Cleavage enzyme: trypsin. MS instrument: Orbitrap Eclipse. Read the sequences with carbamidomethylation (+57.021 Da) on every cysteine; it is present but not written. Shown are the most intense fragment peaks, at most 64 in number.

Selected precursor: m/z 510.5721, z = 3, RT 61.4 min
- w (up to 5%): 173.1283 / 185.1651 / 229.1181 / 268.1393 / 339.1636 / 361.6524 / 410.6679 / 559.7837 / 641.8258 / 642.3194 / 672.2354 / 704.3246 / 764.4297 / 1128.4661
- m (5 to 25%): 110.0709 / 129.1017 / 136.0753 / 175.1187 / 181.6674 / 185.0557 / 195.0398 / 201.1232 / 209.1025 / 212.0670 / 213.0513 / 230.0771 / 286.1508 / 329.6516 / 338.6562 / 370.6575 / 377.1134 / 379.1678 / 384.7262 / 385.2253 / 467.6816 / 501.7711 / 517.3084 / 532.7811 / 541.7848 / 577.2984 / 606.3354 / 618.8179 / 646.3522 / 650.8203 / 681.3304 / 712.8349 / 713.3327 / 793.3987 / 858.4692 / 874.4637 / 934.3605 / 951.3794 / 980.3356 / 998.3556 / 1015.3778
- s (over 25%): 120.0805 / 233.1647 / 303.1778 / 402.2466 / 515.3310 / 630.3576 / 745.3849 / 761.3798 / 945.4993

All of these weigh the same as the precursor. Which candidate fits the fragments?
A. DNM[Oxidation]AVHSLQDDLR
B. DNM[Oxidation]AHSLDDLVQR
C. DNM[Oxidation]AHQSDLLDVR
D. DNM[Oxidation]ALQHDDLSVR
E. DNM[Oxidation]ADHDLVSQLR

B, i.e. DNM[Oxidation]AHSLDDLVQR. Ion types: b and y; matched: 6 for A, 16 for B, 7 for C, 6 for D and 6 for E.

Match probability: 99%
Matched peaks: 110.07 is imm(H) | 173.13 is SL-CO internal | 175.12 is y1 | 201.12 is SL internal | 209.10 is AH internal | 212.07 is b2-H2O | 213.05 is b2-NH3 | 229.12 is LD internal | 230.08 is b2 | 286.15 is y2-NH3 | 303.18 is y2 | 377.11 is b3 | 402.25 is y3 | 515.33 is y4 | 532.78 is y9-H2O²⁺ | 541.78 is y9²⁺ | 577.30 is y10²⁺ | 618.82 is y11-CH4SO²⁺ | 630.36 is y5 | 650.82 is y11²⁺ | 672.24 is b6 | 745.38 is y6 | 858.47 is y7 | 945.50 is y8 | 951.38 is b9-CH4SO | 998.36 is b9-NH3 | 1015.38 is b9 | 1128.47 is b10